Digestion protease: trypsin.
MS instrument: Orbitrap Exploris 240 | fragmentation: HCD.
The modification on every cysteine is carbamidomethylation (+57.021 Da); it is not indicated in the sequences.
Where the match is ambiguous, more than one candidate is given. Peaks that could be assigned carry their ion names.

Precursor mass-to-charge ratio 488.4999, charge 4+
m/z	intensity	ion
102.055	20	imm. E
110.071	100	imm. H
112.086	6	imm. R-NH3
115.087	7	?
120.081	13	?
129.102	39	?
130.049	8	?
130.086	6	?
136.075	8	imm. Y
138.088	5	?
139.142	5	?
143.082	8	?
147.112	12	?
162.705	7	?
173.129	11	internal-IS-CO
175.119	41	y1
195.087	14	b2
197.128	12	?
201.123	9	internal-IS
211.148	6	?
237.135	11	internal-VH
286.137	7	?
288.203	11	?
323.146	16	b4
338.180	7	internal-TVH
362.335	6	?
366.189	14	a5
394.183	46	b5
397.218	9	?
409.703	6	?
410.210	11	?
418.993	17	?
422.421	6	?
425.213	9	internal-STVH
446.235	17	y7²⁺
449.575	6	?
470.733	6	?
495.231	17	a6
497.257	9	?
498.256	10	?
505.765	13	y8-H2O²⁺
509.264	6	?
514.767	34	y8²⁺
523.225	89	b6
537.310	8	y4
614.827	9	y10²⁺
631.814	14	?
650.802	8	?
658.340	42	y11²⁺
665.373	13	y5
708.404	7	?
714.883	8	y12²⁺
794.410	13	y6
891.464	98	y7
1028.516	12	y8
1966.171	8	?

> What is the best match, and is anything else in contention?
HGAGAEISTVHPEQYAKR
Posterior probability: 99%

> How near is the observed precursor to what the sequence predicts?
The error is -0.1 ppm relative to the theoretical m/z of 488.5000.